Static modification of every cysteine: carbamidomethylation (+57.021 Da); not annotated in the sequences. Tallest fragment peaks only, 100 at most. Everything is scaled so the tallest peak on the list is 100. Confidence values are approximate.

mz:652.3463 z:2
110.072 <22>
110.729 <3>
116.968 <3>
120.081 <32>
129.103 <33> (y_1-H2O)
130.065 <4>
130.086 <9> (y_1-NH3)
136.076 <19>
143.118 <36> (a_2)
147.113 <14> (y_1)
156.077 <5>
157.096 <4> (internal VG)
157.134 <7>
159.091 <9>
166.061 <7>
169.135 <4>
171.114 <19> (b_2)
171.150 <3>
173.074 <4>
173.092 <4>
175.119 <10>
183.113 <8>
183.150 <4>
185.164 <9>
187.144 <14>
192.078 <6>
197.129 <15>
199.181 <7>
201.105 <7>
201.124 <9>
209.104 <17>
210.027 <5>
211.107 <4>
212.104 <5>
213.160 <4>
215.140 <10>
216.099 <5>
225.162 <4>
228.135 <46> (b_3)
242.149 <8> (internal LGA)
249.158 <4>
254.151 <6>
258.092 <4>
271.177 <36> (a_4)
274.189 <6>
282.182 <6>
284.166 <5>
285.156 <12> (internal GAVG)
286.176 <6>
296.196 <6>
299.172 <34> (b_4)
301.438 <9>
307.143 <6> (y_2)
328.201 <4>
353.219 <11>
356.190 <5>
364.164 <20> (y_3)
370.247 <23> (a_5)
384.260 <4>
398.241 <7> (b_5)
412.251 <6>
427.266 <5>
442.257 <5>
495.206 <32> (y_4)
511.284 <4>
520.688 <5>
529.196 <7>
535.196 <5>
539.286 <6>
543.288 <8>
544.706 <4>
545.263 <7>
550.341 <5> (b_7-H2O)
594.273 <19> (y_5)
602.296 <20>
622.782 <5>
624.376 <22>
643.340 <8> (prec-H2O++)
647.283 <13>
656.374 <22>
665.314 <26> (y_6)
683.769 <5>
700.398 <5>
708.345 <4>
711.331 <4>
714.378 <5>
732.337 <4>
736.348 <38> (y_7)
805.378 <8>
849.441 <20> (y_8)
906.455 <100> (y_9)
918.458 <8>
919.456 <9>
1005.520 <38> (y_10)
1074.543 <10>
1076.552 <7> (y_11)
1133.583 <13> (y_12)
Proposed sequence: GLGAVGLAAVMGCK, 0.99
Mods: only the fixed ones | Chemical formula: C55H98N16O16S2 | Monoisotopic mass: 1302.6788 Da | Mass error: -0.6 ppm | Precursor neutral mass: 1302.678 Da | Order taken from the database: G1-L2

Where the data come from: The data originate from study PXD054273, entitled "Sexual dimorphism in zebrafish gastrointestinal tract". In terms of species, the sample is from Danio rerio. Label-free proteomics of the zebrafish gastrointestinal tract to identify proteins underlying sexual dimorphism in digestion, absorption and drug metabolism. The sample: material: gastrointestinal tract. The proteins underwent trypsin digestion. How were the spectra acquired? On Q Exactive HF, using HCD.